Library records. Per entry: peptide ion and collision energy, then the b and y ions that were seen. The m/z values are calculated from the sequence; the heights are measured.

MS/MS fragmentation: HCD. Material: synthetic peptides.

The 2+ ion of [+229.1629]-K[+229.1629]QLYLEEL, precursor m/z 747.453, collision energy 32
(132.102;9) = y1+
(261.145;3) = y2+
(390.187;2) = y3+
(496.321;100) = b4++
(552.863;56) = b5++
(587.428;8) = b1+
(617.384;75) = b6++
(681.905;43) = b7++
(715.487;8) = b2+
(828.571;7) = b3+
(991.634;7) = b4+
(1104.718;4) = b5+
(1233.761;2) = b6+

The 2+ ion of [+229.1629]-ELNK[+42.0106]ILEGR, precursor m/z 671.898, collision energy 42
(175.119;44) = y1+
(232.140;100) = y2+
(359.213;55) = b1+
(361.183;9) = y3+
(378.726;24) = b4++
(379.232;36) = y6++
(472.297;15) = b2+
(474.267;10) = y4+
(586.340;21) = b3+
(587.351;24) = y5+
(756.445;34) = b4+
(757.457;51) = y6+
(869.529;10) = b5+
(982.613;2) = b6+
(984.584;7) = y8+

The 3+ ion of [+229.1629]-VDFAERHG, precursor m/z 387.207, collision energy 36
(213.098;13) = y2+
(285.143;4) = y5++
(329.239;18) = b1+
(358.677;2) = y6++
(369.199;9) = y3+
(444.266;100) = b2+
(474.261;4) = b6++
(498.242;22) = y4+
(569.279;23) = y5+
(591.334;16) = b3+
(662.371;2) = b4+
(716.347;3) = y6+
(831.374;2) = y7+

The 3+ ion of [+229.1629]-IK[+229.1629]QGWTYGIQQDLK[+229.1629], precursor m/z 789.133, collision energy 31
(376.276;50) = y1+
(489.360;100) = y2+
(536.339;25) = b5++
(586.863;50) = b6++
(604.387;50) = y3+
(668.395;50) = b7++
(696.906;100) = b8++
(732.445;75) = y4+
(753.448;100) = b9++
(817.477;75) = b10++
(860.504;75) = y5+
(939.020;50) = b12++
(1030.609;50) = y7+

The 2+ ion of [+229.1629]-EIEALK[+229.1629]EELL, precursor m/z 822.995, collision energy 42
(359.213;100) = b1+
(472.297;36) = b2+
(487.310;6) = y6++
(571.863;19) = b6++
(601.339;80) = b3+
(636.384;39) = b7++
(672.377;81) = b4+
(700.906;47) = b8++
(757.448;21) = b9++
(785.461;44) = b5+
(860.529;23) = y5+
(973.613;10) = y6+
(1044.650;16) = y7+
(1173.693;9) = y8+
(1286.777;10) = y9+

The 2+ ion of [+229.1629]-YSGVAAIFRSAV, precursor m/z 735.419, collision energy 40
(118.086;6) = y1+
(189.123;6) = y2+
(393.234;42) = b1+
(432.257;7) = y4+
(480.266;20) = b2+
(537.287;32) = b3+
(579.325;8) = y5+
(597.845;19) = b9++
(636.355;44) = b4+
(641.361;5) = b10++
(676.880;4) = b11++
(692.409;5) = y6+
(707.393;68) = b5+
(763.446;7) = y7+
(778.430;100) = b6+
(834.483;13) = y8+
(891.514;36) = b7+
(933.552;4) = y9+
(990.573;11) = y10+
(1038.582;4) = b8+
(1077.605;23) = y11+

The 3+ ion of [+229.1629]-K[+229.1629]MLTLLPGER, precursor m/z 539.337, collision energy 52
(175.119;100) = y1+
(181.095;2) = y3++
(294.218;50) = b1++
(304.162;6) = y2+
(359.738;48) = b2++
(361.183;9) = y3+
(416.280;54) = b3++
(458.236;49) = y4+
(466.804;42) = b4++
(523.346;5) = b5++
(571.320;10) = y5+
(587.428;18) = b1+
(684.404;6) = y6+
(718.469;9) = b2+
(785.452;6) = y7+
(831.553;5) = b3+
(898.536;4) = y8+
(932.600;5) = b4+

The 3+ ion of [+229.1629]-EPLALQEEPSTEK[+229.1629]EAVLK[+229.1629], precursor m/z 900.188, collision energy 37
(359.213;100) = b1+
(376.276;33) = y1+
(456.266;12) = b2+
(489.360;26) = y2+
(569.350;25) = b3+
(573.387;19) = y6++
(588.428;12) = y3+
(637.908;5) = y7++
(640.387;46) = b4+
(659.465;18) = y4+
(688.432;7) = y8++
(731.948;4) = y9++
(753.471;25) = b5+
(780.474;63) = y10++
(788.508;12) = y5+
(844.995;14) = y11++
(881.529;14) = b6+
(909.517;12) = y12++
(956.027;5) = b13++
(973.546;14) = y13++
(1010.572;14) = b7+
(1020.549;9) = b14++
(1030.088;12) = y14++
(1056.067;7) = b15++
(1065.607;11) = y15++
(1105.601;7) = b16++
(1122.149;2) = y16++
(1139.615;21) = b8+
(1145.766;5) = y6+
(1162.144;7) = b17++
(1170.675;26) = y17++
(1274.808;4) = y7+
(1375.856;2) = y8+
(1462.888;2) = y9+
(1553.790;2) = b12+
(1559.941;16) = y10+
(1688.984;2) = y11+
(1818.026;2) = y12+

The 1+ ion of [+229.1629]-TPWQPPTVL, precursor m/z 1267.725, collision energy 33
(231.170;1) = y2+
(331.218;35) = b1+
(428.271;1) = b2+
(429.271;8) = y4+
(526.324;99) = y5+
(614.350;26) = b3+
(654.382;1) = y6+
(742.409;100) = b4+
(839.461;4) = b5+
(937.514;5) = y8+
(1037.562;3) = b7+
(1136.630;4) = b8+